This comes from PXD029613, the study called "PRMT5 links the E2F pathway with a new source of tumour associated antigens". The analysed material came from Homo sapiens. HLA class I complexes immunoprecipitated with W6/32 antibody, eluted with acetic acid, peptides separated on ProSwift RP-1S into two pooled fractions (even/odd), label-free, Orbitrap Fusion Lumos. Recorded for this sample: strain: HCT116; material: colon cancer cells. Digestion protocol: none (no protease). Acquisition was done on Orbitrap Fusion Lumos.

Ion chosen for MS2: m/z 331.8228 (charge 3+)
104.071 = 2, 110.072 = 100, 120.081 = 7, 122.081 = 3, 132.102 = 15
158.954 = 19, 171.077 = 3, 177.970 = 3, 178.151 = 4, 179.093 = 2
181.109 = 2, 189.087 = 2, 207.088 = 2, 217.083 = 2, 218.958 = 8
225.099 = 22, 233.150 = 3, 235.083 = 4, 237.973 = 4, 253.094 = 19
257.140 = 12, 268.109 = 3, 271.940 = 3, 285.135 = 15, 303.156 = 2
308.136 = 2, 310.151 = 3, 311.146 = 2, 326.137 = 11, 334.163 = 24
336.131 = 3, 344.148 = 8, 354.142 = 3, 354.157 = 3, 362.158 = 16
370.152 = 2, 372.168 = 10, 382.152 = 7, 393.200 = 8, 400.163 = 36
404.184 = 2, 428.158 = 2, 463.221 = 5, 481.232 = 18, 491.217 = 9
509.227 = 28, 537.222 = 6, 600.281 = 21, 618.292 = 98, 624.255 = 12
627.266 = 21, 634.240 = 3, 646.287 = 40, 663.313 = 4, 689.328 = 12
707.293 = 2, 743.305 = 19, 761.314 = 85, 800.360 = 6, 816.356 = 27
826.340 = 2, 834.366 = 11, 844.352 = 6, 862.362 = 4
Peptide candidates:
  HSHFHDTL (prob. 99%)
Modifications: none
Calculated monoisotopic mass: 992.4464 Da
Bond coverage: 6 of 7
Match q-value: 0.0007
Protein: Zinc transporter ZIP6 (SLC39A6, Q13433)
Precursor neutral mass: 992.447 Da
Order not shown by the fragments: H1-S2
Peak assignments:
- 132.102: y1
- 233.150: y2
- 225.099: b2
- 362.158: b3
- 509.227: b4
- 646.287: b5
- 761.314: b6
- 862.362: b7
- 207.088: b2-H2O
- 344.148: b3-H2O
- 491.217: b4-H2O
- 743.305: b6-H2O
- 844.352: b7-H2O
- 334.163: a3
- 481.232: a4
- 618.292: a5
- 834.366: a7
- 189.087: internal DT-CO
- 217.083: internal DT
- 253.094: internal HD
- 257.140: internal HF-CO
- 285.135: internal HF
- 336.131: internal HDT-H2O
- 354.142: internal HDT
- 354.157: internal SHF-H2O
- 372.168: internal SHF
- 400.163: internal FHD
- 537.222: internal HFHD
- 110.072: imm H
- 120.081: imm F